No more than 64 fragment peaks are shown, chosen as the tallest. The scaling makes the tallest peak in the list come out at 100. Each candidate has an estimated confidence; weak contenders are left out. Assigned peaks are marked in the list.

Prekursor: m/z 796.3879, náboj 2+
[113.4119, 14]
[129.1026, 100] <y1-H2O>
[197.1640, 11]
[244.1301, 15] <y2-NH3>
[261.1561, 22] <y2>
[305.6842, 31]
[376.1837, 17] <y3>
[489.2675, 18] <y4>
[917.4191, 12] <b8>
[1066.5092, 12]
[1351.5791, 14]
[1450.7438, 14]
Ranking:
* KIESEESNWIDNK (0.90)
Modified residues: none | Formula: C68H106N18O26 | Mass error: +5.5 ppm | Explained intensity: 66% | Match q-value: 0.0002 | Source protein: Phosphatidylinositol 4-kinase type 2-beta (Pi4k2b, Q8CBQ5) | Residues: 310-322 | Species: Mus musculus | Order not fixed by the main ion series: K1-N8, N12-K13

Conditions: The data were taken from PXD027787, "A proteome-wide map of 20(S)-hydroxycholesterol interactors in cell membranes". Biological source: Mus musculus. The digestion used trypsin. Fragmentation = HCD.